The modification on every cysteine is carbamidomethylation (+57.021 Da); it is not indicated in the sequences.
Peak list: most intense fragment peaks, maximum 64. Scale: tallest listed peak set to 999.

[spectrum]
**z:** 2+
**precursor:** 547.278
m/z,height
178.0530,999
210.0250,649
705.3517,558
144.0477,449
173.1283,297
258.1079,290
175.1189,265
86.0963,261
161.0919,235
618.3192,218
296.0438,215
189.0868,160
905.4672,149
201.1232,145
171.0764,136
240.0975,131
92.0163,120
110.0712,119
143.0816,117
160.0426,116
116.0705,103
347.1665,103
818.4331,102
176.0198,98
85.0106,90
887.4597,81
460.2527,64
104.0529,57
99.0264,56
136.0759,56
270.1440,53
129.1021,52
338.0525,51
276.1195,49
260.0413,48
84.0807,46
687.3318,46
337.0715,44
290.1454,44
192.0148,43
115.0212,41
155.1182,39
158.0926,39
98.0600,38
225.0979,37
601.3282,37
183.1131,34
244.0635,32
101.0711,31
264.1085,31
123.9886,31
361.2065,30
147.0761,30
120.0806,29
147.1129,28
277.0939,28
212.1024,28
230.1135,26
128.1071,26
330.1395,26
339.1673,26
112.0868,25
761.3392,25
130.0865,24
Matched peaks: 705.3517: y7 | 258.1079: b3-H2O | 175.1189: y1 | 86.0963: imm. L/I | 161.0919: a2 | 618.3192: y6 | 189.0868: b2 | 905.4672: y9 | 171.0764: b2-H2O | 347.1665: y3 | 818.4331: y8 | 887.4597: y9-H2O | 460.2527: y4 | 276.1195: b3 | 290.1454: y2 | 158.0926: y1-NH3 | 330.1395: y3-NH3 | 112.0868: imm. R-NH3
Top candidate: TSSLSASLGDR
Est. probability: 99%
Modifications: none | Matched intensity: 37% | Cleavages seen: 8 of 10 | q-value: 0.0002 | Termini: one end was not made by the enzyme | Order not shown by the fragments: T1-S2, A6-S7

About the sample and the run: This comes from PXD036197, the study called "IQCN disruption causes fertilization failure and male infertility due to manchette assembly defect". Source organism: Mus musculus. The study examines how loss of the IQ-motif protein IQCN causes sperm head defects and fertilization failure. Calmodulin was immunoprecipitated from testes of wild-type and Iqcn knockout mice (two per group) and co-precipitated proteins were quantified label-free by LC-MS to find calmodulin-binding proteins altered by IQCN loss. Sample details: strain: C57BL/6J; material: testis; time: 8 weeks of age; extract: calmodulin immunoprecipitation eluate. Digestion protease: trypsin. Mass spectrometer: Q Exactive HF. Note that fragments of known charge are reported as if singly charged.